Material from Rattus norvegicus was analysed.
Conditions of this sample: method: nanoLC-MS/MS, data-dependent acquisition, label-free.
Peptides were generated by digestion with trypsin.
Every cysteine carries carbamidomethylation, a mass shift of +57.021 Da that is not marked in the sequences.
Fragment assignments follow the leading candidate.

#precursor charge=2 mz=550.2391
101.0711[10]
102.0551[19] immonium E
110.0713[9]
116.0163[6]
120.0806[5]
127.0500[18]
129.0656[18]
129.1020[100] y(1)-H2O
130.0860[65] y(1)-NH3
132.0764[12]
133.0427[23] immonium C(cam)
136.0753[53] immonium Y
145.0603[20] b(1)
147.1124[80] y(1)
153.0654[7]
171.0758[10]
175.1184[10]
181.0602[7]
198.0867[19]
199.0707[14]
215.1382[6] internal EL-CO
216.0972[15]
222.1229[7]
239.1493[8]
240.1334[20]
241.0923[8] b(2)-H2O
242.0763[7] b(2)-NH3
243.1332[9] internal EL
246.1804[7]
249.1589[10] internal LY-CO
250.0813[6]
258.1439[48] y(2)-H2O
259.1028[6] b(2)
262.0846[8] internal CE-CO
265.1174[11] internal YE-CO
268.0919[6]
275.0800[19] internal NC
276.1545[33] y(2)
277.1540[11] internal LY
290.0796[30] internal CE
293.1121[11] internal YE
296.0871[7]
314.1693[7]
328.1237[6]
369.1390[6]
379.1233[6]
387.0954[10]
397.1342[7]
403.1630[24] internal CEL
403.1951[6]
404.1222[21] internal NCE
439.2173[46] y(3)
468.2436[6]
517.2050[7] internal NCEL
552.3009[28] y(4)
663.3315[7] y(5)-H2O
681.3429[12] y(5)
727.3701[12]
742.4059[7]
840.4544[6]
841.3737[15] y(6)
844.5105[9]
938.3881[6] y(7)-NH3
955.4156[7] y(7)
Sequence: (carb)-TNCELYEK
Confidence: 90%
Also possible: nothing close
Mods: carbamylation on the N-terminus
Molecular formula: C45H70N12O18S
Theoretical neutral mass: 1098.4652 Da
Precursor error: -1.4 ppm
Explained intensity: 71%
Bonds covered: 7 of 7
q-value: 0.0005
Order not fixed by the main ion series: none